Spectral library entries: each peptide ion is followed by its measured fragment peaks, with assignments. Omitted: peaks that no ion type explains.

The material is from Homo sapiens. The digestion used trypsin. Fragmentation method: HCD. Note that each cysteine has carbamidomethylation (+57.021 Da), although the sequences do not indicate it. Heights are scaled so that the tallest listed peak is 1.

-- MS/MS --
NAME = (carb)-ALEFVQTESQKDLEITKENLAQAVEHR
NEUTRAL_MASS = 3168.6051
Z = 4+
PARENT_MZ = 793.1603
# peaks
"120.081","0.22" "imm F"
"157.134","0.46" "internal-LA-CO"
"175.119","0.34" "y(1)"
"185.129","0.30" "internal-LA"
"200.140","0.20" "a(2)"
"215.139","0.21" "internal-IT"
"219.149","0.26" "internal-FV-CO"
"228.134","1.00" "b(2)"
"230.113","0.09" "internal-QT"
"230.151","0.15" "internal-TK"
"243.134","0.44" "internal-LE"
"247.144","0.11" "internal-FV"
"249.123","0.24" "internal-EF-CO"
"277.118","0.30" "internal-EF"
"312.178","0.54" "y(2)"
"329.181","0.14" "a(3)"
"357.176","0.87" "b(3)"
"375.204","0.13" "internal-FVQ"
"390.203","0.17" "internal-LEF"
"441.219","0.32" "y(3)"
"504.245","0.28" "b(4)"
"540.290","0.17" "y(4)"
"611.325","0.42" "y(5)"
"647.847","0.15" "y(11)(2+)"
"698.372","0.25" "y(12)(2+)"
"737.056","0.09" "y(19)(3+)"
"739.384","0.52" "y(6)"
"754.908","0.10" "y(13)(2+)"
"755.410","0.11" "y(13)(2+) 13C"
"810.421","0.88" "y(7)"
"813.753","0.17" "y(21)(3+)"
"856.441","0.09" "y(22)(3+)"
"856.774","0.18" "y(22)(3+) 13C"
"875.969","0.11" "y(15)(2+)"
"923.506","0.20" "y(8)"
"933.489","0.18" "y(16)(2+)"
"997.536","0.19" "y(17)(2+)"
"1037.547","0.45" "y(9)"
"1096.572","0.10" "y(19)-NH3(2+)"
"1105.078","0.30" "y(19)(2+)"
"1166.591","0.51" "y(10)"
"1169.597","0.09" "y(20)(2+)"
"1211.603","0.10" "y(21)-NH3(2+)"
"1220.128","0.30" "y(21)(2+)"
"1275.639","0.13" "y(22)-NH3(2+)"
"1284.165","0.17" "y(22)(2+)"
"1294.684","0.16" "y(11)"
"1395.738","0.20" "y(12)"
Confidence in the match: firm, 99%

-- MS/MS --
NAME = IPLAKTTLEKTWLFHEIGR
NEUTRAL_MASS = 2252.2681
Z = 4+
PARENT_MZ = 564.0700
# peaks
"110.071","0.18" "imm H"
"120.081","0.32" "imm F"
"159.091","0.12" "imm W"
"175.119","0.24" "y(1)"
"183.149","1.00" "a(2)"
"211.144","0.71" "b(2)"
"232.140","0.23" "y(2)"
"282.182","0.18" "internal-PLA"
"306.167","0.18" "y(5)(2+)"
"324.229","0.07" "b(3)"
"345.225","0.42" "y(3)"
"474.268","0.97" "y(4)"
"535.804","0.39" "y(18)(4+)"
"536.055","0.54" "y(18)(4+) 13C"
"579.807","0.17" "y(9)(2+)"
"611.325","0.70" "y(5)"
"681.715","0.13" "y(17)(3+)"
"682.052","0.25" "y(17)(3+) 13C"
"714.068","0.13" "y(18)(3+)"
"758.396","0.50" "y(6)"
"865.971","0.18" "y(14)(2+)"
"871.479","0.28" "y(7)"
"1057.553","0.12" "y(8)"
"1158.612","0.14" "y(9)"
Confidence in the match: good, 90%

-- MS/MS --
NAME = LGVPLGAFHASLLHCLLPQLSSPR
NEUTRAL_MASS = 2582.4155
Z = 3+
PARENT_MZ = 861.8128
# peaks
"171.113","0.10" "b(2)"
"175.119","0.04" "y(1)"
"183.149","0.19" "internal-PL-CO"
"211.144","0.08" "internal-PL"
"226.119","0.04" "internal-PQ"
"255.145","0.04" "y(2)-NH3"
"268.165","0.09" "internal-PLG"
"270.182","0.05" "b(3)"
"272.173","0.04" "y(2)"
"274.124","0.04" "internal-CL"
"339.203","0.13" "internal-LPQ"
"359.204","0.03" "y(3)"
"392.719","0.09" "y(7)(2+)"
"446.236","0.05" "y(4)"
"486.271","0.04" "internal-PLGAF"
"559.321","0.06" "y(5)"
"623.330","0.10" "internal-PLGAFH"
"654.347","0.09" "y(11)(2+)"
"687.380","0.04" "y(6)"
"772.087","0.07" "y(21)(3+)"
"784.430","1.00" "y(7)"
"810.943","0.05" "y(14)(2+)"
"846.467","0.06" "y(15)(2+)"
"897.516","0.25" "y(8)"
"914.995","0.13" "y(16)(2+)"
"988.527","0.10" "y(17)(2+)"
"1010.600","0.21" "y(9)"
"1052.557","0.21" "y(19)(2+)"
"1109.102","0.09" "y(20)(2+)"
"1149.126","0.04" "y(21)-NH3(2+)"
"1157.626","0.29" "y(21)(2+)"
"1170.627","0.32" "y(10)"
"1307.688","0.20" "y(11)"
"1420.769","0.11" "y(12)"
"1533.852","0.04" "y(13)"
"1620.895","0.08" "y(14)"
"1691.923","0.08" "y(15)"
Confidence in the match: firm, 99%

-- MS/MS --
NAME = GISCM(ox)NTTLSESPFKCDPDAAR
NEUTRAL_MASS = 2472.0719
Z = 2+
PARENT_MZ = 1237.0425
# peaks
"143.118","0.02" "a(2)"
"171.112","0.02" "b(2)"
"175.119","0.10" "y(1)"
"248.070","0.04" "internal-SC"
"262.085","0.02" "internal-M(ox)N"
"308.073","0.02" "internal-CM(ox)"
"317.193","0.28" "y(3)"
"373.223","0.02" "internal-PFK"
"422.116","0.03" "internal-CM(ox)N"
"501.209","0.02" "b(5)-CH4SO"
"509.147","0.04" "internal-SCM(ox)N"
"512.243","0.03" "y(5)-NH3"
"529.272","1.00" "y(5)"
"565.210","0.02" "b(5)"
"626.288","0.02" "y(6)-H2O"
"644.301","0.07" "y(6)"
"716.300","0.02" "b(7)-CH4SO"
"804.330","0.12" "y(7)"
"897.918","0.02" "y(16)(2+)"
"932.424","0.06" "y(8)"
"946.427","0.02" "y(17)-NH3(2+)"
"954.935","0.02" "y(17)(2+)"
"976.417","0.02" "b(9)-H2O"
"1159.518","0.02" "y(10)-NH3"
"1176.546","0.21" "y(10)"
"1205.041","0.11" "precursor-CH4SO(2+)"
"1205.542","0.19" "precursor-CH4SO(2+) 13C"
"1228.536","0.03" "precursor-NH3(2+)"
"1263.577","0.18" "y(11)"
"1392.616","0.11" "y(12)"
"1461.645","0.02" "y(13)-H2O"
"1462.631","0.02" "y(13)-NH3"
"1479.652","0.26" "y(13)"
"1592.736","0.12" "y(14)"
"1676.750","0.02" "y(15)-NH3"
"1693.785","0.12" "y(15)"
"1880.817","0.07" "b(17)-CH4SO"
"1908.864","0.04" "y(17)"
"1944.798","0.02" "b(17)"
Confidence in the match: firm, 99%

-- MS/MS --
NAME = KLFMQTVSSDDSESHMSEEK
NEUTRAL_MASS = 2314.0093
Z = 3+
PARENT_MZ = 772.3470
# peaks
"110.072","0.11" "imm H"
"120.081","0.07" "imm F"
"129.103","1.00" "y(1)-H2O"
"130.087","0.13" "y(1)-NH3"
"147.113","0.36" "y(1)"
"173.128","0.08" "internal-TV-CO"
"201.123","0.08" "internal-TV"
"242.187","0.08" "b(2)"
"258.145","0.27" "y(2)-H2O"
"260.107","0.08" "internal-MQ"
"276.155","0.32" "y(2)"
"279.116","0.08" "internal-FM"
"380.669","0.13" "y(6)(2+)"
"492.231","0.38" "y(4)"
"532.220","0.12" "y(9)(2+)"
"589.734","0.08" "y(10)(2+)"
"623.274","0.46" "y(5)"
"734.278","0.12" "y(13)(2+)"
"749.400","0.12" "b(6)"
"760.333","0.28" "y(6)"
"847.364","0.39" "y(7)"
"889.852","0.10" "y(16)-NH3(2+)"
"912.401","0.10" "b(16)(2+)"
"1020.439","0.12" "b(18)(2+)"
"1063.444","0.14" "y(9)"
"1293.479","0.13" "y(11)"
"1380.540","0.12" "y(12)"
"1467.559","0.34" "y(13)"
Confidence in the match: firm, 99%